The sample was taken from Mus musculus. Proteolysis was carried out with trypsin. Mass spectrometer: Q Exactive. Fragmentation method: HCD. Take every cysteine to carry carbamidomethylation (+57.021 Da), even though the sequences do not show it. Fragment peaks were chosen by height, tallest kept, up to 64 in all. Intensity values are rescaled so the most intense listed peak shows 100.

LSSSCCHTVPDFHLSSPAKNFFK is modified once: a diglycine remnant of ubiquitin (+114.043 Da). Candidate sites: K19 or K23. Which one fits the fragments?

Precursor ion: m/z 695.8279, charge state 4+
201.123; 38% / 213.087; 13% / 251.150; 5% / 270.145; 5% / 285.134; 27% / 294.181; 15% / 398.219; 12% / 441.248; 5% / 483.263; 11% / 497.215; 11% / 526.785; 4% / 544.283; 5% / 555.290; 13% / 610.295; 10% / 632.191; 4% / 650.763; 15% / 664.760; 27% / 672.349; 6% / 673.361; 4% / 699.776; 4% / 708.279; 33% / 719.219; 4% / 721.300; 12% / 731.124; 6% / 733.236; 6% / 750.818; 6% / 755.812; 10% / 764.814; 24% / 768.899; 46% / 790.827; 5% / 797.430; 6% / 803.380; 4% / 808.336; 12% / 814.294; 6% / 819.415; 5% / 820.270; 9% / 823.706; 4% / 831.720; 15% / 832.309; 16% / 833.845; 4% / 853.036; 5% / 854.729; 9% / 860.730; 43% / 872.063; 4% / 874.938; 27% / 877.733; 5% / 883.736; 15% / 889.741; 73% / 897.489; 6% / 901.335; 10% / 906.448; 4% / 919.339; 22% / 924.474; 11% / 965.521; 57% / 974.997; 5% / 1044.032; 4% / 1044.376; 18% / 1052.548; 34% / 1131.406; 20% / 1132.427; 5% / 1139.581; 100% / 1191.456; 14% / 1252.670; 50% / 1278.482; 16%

The site of modification is K19; the peptide is LSSSCCHTVPDFHLSSPAK[+114.0429]NFFK. When tested against y2 at 294.181 and y3 at 441.248, the placement at K19 holds and the placement at K23 does not.

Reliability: 99%
Labelled peaks: {"y2 +FK": 294.181, "y3 +F": 441.248, "y4 +N": 555.290, "y5 +K[+114.0429]": 797.430, "y7 +PA": 965.521, "y7(2+)": 483.263, "y8 +S": 1052.548, "y8(2+)": 526.785, "y9 +S": 1139.581, "y10 +L": 1252.670, "y12(2+) +FH": 768.899, "y14(2+) +PD": 874.938, "y15(2+) +V": 924.474, "y16(2+) +T": 974.997, "y20(3+)": 831.720, "y21(3+) +S": 860.730, "y22(3+) +S": 889.741, "b2 +LS": 201.123, "b7": 832.309, "b13(2+)": 764.814, "b3-H2O": 270.145, "b7-H2O": 814.294, "b13-H2O(2+)": 755.812, "internal PD": 213.087, "internal HL": 251.150, "internal FH": 285.134, "internal FHL": 398.219, "internal PDFH": 497.215, "internal PDFHL": 610.295, "internal PAK[+114.0429]NF": 672.349, "internal PAK[+114.0429]NFF": 819.415}